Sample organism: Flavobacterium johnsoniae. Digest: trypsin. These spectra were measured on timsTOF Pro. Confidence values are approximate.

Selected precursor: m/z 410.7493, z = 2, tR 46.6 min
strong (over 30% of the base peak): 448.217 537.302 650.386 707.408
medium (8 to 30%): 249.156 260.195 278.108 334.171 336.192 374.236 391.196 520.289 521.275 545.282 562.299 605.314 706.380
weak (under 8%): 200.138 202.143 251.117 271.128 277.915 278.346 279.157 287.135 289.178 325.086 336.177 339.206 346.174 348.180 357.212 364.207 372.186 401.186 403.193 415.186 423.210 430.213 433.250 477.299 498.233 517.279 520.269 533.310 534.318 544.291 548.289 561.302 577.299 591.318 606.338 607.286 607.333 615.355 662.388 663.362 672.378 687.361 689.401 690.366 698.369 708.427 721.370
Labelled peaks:
260.195: y_2 +IK
374.236: y_3 +N
537.302: y_4 +Y
650.386: y_5 +L
707.408: y_6 +G
561.302: b_5
357.212: y_3-NH3
533.310: a_5
391.196: int LYN
448.217: int GLYN
Candidates:
- LGLYNIK: 95%
Modifications: none
Elemental formula: C39H65N9O10
Calculated mass: 819.4854 Da
Precursor mass error: -1.7 ppm
Explained intensity: 44%
Bond coverage: 5 of 6
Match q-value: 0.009